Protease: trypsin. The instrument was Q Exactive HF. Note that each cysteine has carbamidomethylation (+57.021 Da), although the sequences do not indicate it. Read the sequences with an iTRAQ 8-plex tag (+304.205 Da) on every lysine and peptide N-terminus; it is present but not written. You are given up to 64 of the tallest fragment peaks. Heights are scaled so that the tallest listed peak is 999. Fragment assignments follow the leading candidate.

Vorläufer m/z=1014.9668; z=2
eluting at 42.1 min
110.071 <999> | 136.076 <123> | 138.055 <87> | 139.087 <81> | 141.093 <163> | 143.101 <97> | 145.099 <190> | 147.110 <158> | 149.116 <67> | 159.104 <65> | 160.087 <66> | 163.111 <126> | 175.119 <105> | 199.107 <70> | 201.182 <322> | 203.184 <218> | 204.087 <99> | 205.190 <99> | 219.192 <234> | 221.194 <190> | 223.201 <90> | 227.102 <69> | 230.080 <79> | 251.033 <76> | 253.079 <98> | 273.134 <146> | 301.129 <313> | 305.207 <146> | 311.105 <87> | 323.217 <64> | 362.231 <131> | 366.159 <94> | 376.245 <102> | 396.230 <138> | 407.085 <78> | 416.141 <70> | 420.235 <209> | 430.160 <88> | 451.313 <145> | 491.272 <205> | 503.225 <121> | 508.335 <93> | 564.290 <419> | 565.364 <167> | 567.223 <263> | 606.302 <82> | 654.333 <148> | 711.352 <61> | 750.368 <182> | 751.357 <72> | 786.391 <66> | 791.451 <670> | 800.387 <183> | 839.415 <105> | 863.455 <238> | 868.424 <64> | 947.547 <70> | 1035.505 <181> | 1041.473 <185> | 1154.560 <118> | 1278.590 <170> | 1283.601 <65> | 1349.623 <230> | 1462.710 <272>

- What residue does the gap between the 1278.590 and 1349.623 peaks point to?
  Observed 71.033, residue mass 71.037, matched to alanine (A).

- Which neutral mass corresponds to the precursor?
  Subtract 1.00728 from the m/z and multiply the result by 2: 2027.919 Da.

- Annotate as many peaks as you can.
  430.16	y3 +YM[Oxidation]T
567.22	y4 +H
362.23	b1 +G
564.29	b3 +SD
750.37	b4 +W
863.46	b5 +L
1035.51	b7 +GD
1278.59	b9 +QD
1349.62	b10 +A
1462.71	b11 +I
800.39	b12 2+ +H
503.23	y4-CH4SO
416.14	GDQD internal
110.07	imm H
136.08	imm Y

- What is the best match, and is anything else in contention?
  GSDWLGDQDAIHYM[Oxidation]T
How sure: 0.99
Close rivals: n/a